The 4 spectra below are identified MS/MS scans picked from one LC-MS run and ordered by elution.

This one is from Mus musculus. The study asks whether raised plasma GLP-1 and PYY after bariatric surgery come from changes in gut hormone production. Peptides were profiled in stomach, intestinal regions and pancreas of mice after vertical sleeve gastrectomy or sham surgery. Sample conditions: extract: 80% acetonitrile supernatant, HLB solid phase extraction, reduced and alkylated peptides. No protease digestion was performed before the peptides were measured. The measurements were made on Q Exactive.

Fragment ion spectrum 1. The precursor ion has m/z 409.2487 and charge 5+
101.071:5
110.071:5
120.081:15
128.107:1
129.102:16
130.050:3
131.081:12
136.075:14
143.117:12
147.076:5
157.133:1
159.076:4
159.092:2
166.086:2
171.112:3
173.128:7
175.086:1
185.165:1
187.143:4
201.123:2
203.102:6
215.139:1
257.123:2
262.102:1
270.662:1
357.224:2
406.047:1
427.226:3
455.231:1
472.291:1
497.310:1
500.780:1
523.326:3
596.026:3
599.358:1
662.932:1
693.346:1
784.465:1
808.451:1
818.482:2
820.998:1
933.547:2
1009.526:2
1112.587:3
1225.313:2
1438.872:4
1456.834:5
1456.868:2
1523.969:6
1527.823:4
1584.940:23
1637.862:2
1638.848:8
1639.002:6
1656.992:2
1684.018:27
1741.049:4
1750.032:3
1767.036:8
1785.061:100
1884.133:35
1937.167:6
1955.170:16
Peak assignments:
mz,ion
101.071,immonium Q
130.050,y1-NH3+
131.081,a2+
143.117,int(AV-CO)
147.076,y1+
159.076,b2+
171.112,int(AV)
173.128,int(VT-CO)
201.123,int(VT)
262.102,y2+
784.465,y13-NH3++
1456.868,y12+
1584.940,y13+
1684.018,y14+
1785.061,y15+
1884.133,y16+
1937.167,y17-H2O+
1955.170,y17+
Best candidate: SAVTVKSAIRRLKELKDQ - very likely
Chemical formula: C88H160N28O27
Bonds covered: 8 of 17
Protein: Large ribosomal subunit protein eL43 (Rpl37a, P61514)
Precursor neutral mass: 2041.207 Da
Residues whose order the peaks leave open: S7-K16

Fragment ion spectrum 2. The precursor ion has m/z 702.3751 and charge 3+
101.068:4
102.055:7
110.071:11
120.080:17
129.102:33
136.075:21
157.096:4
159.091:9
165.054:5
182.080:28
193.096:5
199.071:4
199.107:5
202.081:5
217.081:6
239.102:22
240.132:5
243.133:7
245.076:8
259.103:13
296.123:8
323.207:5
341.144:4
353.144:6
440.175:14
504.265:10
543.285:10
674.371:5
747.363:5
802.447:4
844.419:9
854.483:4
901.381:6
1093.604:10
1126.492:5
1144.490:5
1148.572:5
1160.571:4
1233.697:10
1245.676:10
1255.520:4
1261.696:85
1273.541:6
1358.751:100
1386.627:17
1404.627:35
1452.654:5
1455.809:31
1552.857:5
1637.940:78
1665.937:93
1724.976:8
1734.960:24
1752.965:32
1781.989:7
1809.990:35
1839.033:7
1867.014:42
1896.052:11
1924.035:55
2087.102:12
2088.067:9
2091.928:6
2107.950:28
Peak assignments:
mz,ion
102.055,immonium E
136.075,immonium Y
182.080,y1+
202.081,int(SGG)
239.102,y2+
259.103,int(SGGG)
296.123,y3+
353.144,y4+
440.175,y5+
543.285,b4+
747.363,y8+
844.419,y9+
1093.604,b9+
1233.697,a11+
1261.696,b11+
1358.751,b12+
1455.809,b13+
1552.857,b14+
1637.940,a15+
1665.937,b15+
1724.976,a16+
1734.960,b16-H2O+
1752.965,b16+
1781.989,a17+
1809.990,b17+
1867.014,b18+
1924.035,b19+
Best candidate: RKEEPPSLRPAPPPISGGGY - near certain
Chemical formula: C94H149N27O28
Bonds covered: 11 of 19
Protein: Fibrinogen beta chain (Fgb, Q8K0E8)
Precursor neutral mass: 2104.103 Da
Residues whose order the peaks leave open: R1-E4, P5-R9, P10-A11

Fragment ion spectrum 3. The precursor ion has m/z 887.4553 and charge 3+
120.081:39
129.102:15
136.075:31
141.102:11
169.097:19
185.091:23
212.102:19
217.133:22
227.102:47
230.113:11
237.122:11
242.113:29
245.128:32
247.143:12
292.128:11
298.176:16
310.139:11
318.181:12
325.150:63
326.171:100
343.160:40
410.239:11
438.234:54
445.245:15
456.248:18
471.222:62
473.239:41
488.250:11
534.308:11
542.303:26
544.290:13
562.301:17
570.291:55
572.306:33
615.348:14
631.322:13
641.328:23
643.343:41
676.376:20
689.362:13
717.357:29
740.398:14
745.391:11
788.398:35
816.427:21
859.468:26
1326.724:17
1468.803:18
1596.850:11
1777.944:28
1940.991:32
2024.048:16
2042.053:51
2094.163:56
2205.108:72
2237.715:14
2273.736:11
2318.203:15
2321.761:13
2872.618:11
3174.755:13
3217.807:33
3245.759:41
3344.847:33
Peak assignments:
mz,ion
120.081,immonium F
136.075,immonium Y
185.091,b2+
212.102,int(AGT-H2O)
230.113,int(AGT)
242.113,b3+
292.128,y2-H2O+
310.139,y2+
325.150,b4-H2O+
343.160,b4+
438.234,b5-H2O+
456.248,b5+
1777.944,y15+
1940.991,y16+
2024.048,y17-H2O+
2042.053,y17+
2205.108,y18+
2318.203,y19+
Best candidate: [Acetyl]-AAGTLYTYPENWRAFKALIAAQY - very likely
Chemical formula: C126H182N30O34
Bonds covered: 8 of 22
Protein: Elongation factor 1-gamma (Eef1g, Q9D8N0)
Precursor neutral mass: 2659.344 Da
Residues whose order the peaks leave open: A1-A2, P9-A21, Q22-Y23

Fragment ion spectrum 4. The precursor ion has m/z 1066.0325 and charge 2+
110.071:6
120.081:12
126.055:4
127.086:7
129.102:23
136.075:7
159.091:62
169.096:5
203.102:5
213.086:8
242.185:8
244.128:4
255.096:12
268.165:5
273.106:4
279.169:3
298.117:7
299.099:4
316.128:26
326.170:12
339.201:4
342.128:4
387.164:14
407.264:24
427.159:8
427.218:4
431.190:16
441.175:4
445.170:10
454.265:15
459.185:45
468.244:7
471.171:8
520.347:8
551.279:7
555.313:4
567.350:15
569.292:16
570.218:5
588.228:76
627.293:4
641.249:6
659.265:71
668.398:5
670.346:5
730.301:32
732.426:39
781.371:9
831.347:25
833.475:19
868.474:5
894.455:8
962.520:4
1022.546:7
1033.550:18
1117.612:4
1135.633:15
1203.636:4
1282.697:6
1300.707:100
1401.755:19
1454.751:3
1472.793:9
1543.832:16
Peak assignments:
mz,ion
120.081,immonium F
159.091,immonium W
169.096,int(PA)
213.086,int(PD)
242.185,int(IK)
244.128,int(AAT)
255.096,b2-H2O+
268.165,int(PAV)
273.106,b2+
279.169,y2+
298.117,int(EW-H2O)
316.128,int(EW)
326.170,int(PDI)
339.201,int(PAVA)
387.164,int(WEA)
407.264,y3+
427.159,int(EWE-H2O)
427.218,int(TPDI)
431.190,a3+
441.175,b3-H2O+
445.170,int(EWE)
454.265,int(PDIK)
459.185,b3+
468.244,int(PAVAE)
520.347,y4+
567.350,int(PDIKL)
569.292,int(PAVAET)
570.218,b4-H2O+
588.228,b4+
641.249,b5-H2O+
659.265,b5+
730.301,b6+
732.426,y6+
831.347,b7+
833.475,y7+
962.520,y8+
1033.550,y9+
1282.697,y12-H2O+
1300.707,y12+
1401.755,y13+
1472.793,y14+
1543.832,y15+
Best candidate: [Acetyl]-TEWEAATPAVAETPDIKLF - near certain
Chemical formula: C98H147N21O32
Bonds covered: 13 of 18
Protein: Small ribosomal subunit protein uS7 (Rps5, P97461)
Precursor neutral mass: 2130.050 Da
Residues whose order the peaks leave open: T1-E2, P8-V10, P14-D15, L18-F19